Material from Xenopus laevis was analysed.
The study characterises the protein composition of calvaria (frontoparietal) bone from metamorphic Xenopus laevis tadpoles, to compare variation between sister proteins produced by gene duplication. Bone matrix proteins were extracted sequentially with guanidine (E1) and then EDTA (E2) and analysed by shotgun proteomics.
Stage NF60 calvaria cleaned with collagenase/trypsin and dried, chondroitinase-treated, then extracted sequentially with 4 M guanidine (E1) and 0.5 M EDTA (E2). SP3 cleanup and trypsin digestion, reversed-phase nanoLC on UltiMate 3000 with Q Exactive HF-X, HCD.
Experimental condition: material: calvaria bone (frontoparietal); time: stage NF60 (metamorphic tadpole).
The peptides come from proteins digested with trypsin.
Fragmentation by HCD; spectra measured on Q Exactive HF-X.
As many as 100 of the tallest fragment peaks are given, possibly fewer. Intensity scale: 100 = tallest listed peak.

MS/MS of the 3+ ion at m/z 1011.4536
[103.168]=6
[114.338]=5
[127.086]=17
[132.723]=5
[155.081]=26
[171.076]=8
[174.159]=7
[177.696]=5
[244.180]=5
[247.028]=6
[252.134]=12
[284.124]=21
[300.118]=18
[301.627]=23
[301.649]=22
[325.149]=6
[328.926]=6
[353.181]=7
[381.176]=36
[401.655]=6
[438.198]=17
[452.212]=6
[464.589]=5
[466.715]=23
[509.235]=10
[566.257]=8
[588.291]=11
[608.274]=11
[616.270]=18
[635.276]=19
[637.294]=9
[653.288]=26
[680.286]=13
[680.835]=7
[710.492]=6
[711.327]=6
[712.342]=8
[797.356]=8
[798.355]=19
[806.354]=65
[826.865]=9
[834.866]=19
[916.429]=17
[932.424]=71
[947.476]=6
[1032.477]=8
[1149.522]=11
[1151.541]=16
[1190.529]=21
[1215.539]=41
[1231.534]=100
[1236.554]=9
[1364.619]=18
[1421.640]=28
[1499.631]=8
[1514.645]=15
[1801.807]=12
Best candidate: GPP[+15.9949]GPSGSPGPQGFQGPPGEP[+15.9949]GEP[+15.9949]GSSGAMGPR [less likely]
Fragment ions:
a2	127.086
b2	155.081
int P[+15.9949]G	171.076
int PGP	252.134
int PGE	284.124
int GEP[+15.9949]	300.118
b4	325.149
int PPGE	381.176
int PP[+15.9949]GPS	452.212
y10 2+	466.715
b6	509.235
b7	566.257
y6	588.291
y13 2+	616.270
b8-H2O	635.276
b8	653.288
y17-H2O 2+	797.356
y17 2+	806.354
y18 2+	834.866
y10	932.424
b12	1032.477
y25 2+	1190.529
y13	1231.534
b14	1236.554
b15	1364.619
b16	1421.640
y16	1514.645
b20	1801.807